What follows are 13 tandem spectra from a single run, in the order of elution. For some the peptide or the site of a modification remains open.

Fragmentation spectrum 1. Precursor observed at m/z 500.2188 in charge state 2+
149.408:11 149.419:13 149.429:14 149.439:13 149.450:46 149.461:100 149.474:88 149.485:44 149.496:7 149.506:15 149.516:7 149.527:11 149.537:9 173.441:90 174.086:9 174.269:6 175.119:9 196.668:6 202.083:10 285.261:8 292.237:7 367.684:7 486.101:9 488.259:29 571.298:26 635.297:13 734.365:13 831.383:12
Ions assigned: 175.12 y_1 +R, 488.26 y_4 +AQN, 635.30 y_5 +M[+15.9949], 202.08 b_2 +NS, 571.30 y_5-CH4SO, 174.09 a_2
Peptide: NSYM[+15.9949]AQNR - high
Calculated mass: 998.4240 Da; Observed mass: 998.423 Da

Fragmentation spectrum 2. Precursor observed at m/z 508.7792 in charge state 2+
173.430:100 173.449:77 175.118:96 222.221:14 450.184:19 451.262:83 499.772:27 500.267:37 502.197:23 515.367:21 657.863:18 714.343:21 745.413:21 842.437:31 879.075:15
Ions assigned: 175.12 y_1 +R, 515.37 y_4 +VIK, 745.41 y_6 +DD, 451.26 y_7++ +R, 502.20 b_4, 714.34 b_6 +VI, 842.44 b_7 +K, 499.77 parent-H2O++, 500.27 parent-NH3++
Peptide: DRDDVIKR - high
Calculated mass: 1015.5411 Da; Observed mass: 1015.544 Da

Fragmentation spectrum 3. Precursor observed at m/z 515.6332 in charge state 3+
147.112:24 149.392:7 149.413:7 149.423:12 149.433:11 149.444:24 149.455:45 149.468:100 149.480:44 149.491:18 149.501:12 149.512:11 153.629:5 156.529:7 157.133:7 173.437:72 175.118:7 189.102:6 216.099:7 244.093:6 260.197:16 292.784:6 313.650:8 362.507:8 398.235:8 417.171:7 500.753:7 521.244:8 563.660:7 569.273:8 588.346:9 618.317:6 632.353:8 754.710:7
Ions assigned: none made
Peptide: unknown
Observed mass: 1543.878 Da

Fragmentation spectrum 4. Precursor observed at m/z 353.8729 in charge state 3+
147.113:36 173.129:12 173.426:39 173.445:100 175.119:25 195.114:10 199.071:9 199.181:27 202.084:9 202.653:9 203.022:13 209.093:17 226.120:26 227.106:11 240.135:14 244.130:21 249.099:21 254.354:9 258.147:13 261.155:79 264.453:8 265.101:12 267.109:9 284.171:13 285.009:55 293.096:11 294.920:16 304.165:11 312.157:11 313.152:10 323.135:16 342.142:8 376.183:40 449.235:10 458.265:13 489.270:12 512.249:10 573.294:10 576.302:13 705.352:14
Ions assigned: 147.11 y_1 +K, 261.16 y_2 +N, 489.27 y_4 +DI, 705.35 y_6 +DT, 244.13 y_2-NH3, 573.29 y_5-NH3
Peptide: KILDTDINK - very low or LSGRTRQNK - very low
Observed mass: 1058.597 Da

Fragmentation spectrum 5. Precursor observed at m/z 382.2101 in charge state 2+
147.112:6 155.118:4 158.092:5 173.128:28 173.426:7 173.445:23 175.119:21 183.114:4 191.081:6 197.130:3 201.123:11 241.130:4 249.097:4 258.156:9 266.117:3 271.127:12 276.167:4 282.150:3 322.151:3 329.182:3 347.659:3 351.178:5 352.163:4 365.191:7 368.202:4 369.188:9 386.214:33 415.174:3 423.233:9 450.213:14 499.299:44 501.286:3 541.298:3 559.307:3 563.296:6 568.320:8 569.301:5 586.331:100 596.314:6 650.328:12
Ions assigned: none made
Peptide: none found
Observed mass: 762.406 Da

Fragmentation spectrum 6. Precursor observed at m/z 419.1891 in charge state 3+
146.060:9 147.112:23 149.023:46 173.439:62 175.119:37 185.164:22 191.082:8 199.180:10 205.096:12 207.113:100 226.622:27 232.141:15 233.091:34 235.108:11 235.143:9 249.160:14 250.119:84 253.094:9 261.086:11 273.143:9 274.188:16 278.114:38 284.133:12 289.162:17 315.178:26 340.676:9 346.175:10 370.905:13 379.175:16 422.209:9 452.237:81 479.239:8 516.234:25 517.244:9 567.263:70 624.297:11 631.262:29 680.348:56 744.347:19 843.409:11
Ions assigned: 175.12 y_1 +R, 232.14 y_2 +G, 379.18 y_3 +M[+15.9949], 516.23 y_4 +H, 631.26 y_5 +D, 744.35 y_6 +L, 235.11 b_2 +AY, 315.18 y_3-CH4SO, 452.24 y_4-CH4SO, 567.26 y_5-CH4SO, 680.35 y_6-CH4SO, 843.41 y_7-CH4SO, 207.11 a_2
Peptide: AYNYLDHM[+15.9949]GR - very high
Calculated mass: 1254.5452 Da; Observed mass: 1254.545 Da

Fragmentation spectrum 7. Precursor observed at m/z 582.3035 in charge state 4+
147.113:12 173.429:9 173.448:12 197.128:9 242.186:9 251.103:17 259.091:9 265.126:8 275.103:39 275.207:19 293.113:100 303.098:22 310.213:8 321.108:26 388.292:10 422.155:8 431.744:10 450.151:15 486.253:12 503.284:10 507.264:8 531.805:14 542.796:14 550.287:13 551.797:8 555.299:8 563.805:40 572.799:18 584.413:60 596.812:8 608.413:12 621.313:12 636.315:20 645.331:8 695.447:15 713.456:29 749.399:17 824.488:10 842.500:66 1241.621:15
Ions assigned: 147.11 y_1 +K, 275.21 y_2 +K, 388.29 y_3 +L, 293.11 b_2 +YE, 422.16 b_3 +E, 275.10 b_2-H2O
Peptide: YEEEVSLRATAENEFVALKK - moderate
Observed mass: 2325.185 Da

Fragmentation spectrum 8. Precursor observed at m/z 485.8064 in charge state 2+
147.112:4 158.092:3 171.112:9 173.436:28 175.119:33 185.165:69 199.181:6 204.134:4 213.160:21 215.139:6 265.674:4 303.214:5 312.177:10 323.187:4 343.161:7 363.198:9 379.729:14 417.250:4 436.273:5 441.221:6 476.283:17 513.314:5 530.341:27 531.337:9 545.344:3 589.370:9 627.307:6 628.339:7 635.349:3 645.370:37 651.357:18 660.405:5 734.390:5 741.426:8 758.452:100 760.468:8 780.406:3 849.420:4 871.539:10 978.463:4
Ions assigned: 175.12 y_1 +R, 303.21 y_2 +K, 530.34 y_4 +NL, 265.67 y_4++, 645.37 y_5 +D, 323.19 y_5++, 758.45 y_6 +L, 379.73 y_6++, 871.54 y_7 +I, 436.27 y_7++, 213.16 b_2 +VI, 158.09 y_1-NH3, 513.31 y_4-NH3, 628.34 y_5-NH3, 741.43 y_6-NH3, 185.17 a_2, 343.16 internal LDN
Peptide: VILDNLKR - high
Calculated mass: 969.5971 Da; Observed mass: 969.598 Da

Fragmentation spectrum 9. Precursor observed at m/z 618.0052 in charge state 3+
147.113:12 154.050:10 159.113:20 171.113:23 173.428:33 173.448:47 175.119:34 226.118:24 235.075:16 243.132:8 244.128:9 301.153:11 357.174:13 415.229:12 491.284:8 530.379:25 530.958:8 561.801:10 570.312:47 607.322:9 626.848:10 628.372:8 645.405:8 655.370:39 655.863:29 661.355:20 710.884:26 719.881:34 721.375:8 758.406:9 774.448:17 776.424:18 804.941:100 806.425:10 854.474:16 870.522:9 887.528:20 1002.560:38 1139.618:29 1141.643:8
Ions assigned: 175.12 y_1 +R, 530.38 y_4 +KVK, 645.41 y_5 +D, 774.45 y_6 +E, 887.53 y_7 +I, 1002.56 y_8 +D, 1139.62 y_9 +H, 570.31 y_9++, 626.85 y_10++ +I, 655.37 y_11++ +G, 719.88 y_12++ +E, 776.42 y_13++ +L, 804.94 y_14++ +G, 854.47 y_15++ +V, 244.13 b_3 +GSV, 301.15 b_4 +G, 628.37 y_5-NH3, 561.80 y_9-NH3++, 710.88 y_12-H2O++, 226.12 b_3-H2O, 171.11 internal GL, 243.13 internal LE, 357.17 internal GLEG
Peptide: GSVGLEGIHDIEDKVKR - very high
Calculated mass: 1850.9850 Da; Observed mass: 1850.994 Da

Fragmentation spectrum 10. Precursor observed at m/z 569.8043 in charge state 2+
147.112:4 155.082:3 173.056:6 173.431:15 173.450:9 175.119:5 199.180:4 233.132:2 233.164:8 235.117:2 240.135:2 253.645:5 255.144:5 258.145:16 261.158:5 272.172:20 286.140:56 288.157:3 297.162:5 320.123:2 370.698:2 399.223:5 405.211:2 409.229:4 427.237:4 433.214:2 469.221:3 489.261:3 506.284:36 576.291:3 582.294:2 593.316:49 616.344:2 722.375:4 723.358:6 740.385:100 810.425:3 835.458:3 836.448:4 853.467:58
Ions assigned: none made
Peptide: unidentified
Observed mass: 1137.594 Da

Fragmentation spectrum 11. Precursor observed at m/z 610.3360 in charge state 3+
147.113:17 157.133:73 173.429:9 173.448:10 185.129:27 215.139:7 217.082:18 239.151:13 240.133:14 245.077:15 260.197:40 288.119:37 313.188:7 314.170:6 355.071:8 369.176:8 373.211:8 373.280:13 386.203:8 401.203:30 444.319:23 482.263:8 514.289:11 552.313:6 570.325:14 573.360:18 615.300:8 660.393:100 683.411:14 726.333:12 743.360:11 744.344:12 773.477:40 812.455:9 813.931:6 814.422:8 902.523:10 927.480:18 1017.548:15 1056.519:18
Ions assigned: 147.11 y_1 +K, 260.20 y_2 +L, 373.28 y_3 +I, 444.32 y_4 +A, 573.36 y_5 +E, 660.39 y_6 +S, 773.48 y_7 +L, 902.52 y_8 +E, 1017.55 y_9 +D, 185.13 b_2 +AL, 313.19 b_3 +Q, 570.33 b_5 +KE, 683.41 b_6 +L, 812.46 b_7 +E, 927.48 b_8 +D, 1056.52 b_9 +E, 813.93 y_14-H2O++, 814.42 y_14-NH3++, 552.31 b_5-H2O, 157.13 a_2, 217.08 internal SE, 245.08 internal ED, 288.12 internal SEA, 314.17 internal EAI, 386.20 internal QKE, 401.20 internal LSEA
Peptide: ALQKELEDELSEAILK - very high
Calculated mass: 1827.9830 Da; Observed mass: 1827.986 Da

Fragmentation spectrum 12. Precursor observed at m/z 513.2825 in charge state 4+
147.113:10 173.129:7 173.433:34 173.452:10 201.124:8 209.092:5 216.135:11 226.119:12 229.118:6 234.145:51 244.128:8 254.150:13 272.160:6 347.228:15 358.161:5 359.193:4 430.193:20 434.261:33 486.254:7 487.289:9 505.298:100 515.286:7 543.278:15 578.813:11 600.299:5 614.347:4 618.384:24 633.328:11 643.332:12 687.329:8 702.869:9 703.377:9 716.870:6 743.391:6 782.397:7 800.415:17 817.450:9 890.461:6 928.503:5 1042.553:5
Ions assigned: 147.11 y_1 +K, 234.15 y_2 +S, 347.23 y_3 +I, 434.26 y_4 +S, 505.30 y_5 +A, 618.38 y_6 +I, 244.13 b_2 +DK, 430.19 b_4 +GE, 543.28 b_5 +I, 600.30 b_6 +G, 687.33 b_7 +S, 800.42 b_8 +I, 928.50 b_9 +K, 578.81 b_11++ +LD, 643.33 b_12++ +E, 716.87 b_13++ +F, 487.29 y_5-H2O, 226.12 b_2-H2O, 782.40 b_8-H2O, 216.14 a_2, 515.29 a_5, 173.13 internal SI-CO, 201.12 internal SI, 229.12 internal LD, 254.15 internal IAS-H2O, 272.16 internal IAS, 358.16 internal LDE, 359.19 internal ASIS, 486.25 internal KLDE
Peptide: DKGEIGSIKLDEFIASISK - very high
Calculated mass: 2049.0994 Da; Observed mass: 2049.101 Da

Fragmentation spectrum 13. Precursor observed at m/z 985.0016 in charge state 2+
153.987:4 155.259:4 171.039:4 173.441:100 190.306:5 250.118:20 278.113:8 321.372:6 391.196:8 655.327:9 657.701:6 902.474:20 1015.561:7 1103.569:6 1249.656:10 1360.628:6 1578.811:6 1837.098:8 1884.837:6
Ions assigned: 902.47 y_7, 1015.56 y_8 +L, 1249.66 y_10 +FS, 1578.81 y_13 +DTI, 278.11 b_2 +NY, 391.20 b_3 +L, 250.12 a_2
Peptide: NYLDTIFSLPWNKETK - high
Calculated mass: 1967.9993 Da; Observed mass: 1967.989 Da

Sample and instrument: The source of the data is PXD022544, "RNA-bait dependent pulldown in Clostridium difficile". Organism: Clostridioides difficile 630. Bait RNAs coupled to adaptor-biotin streptavidin Dynabeads M-270; lysate applied, washed, eluted with LDS sample buffer; LC-MS/MS on Orbitrap Fusion. Recorded for this sample: strain: 630; material: cell lysate; extract: RNA-bait pull-down eluate (streptavidin beads). Proteolytic enzyme: trypsin. Setup: Orbitrap Fusion, HCD.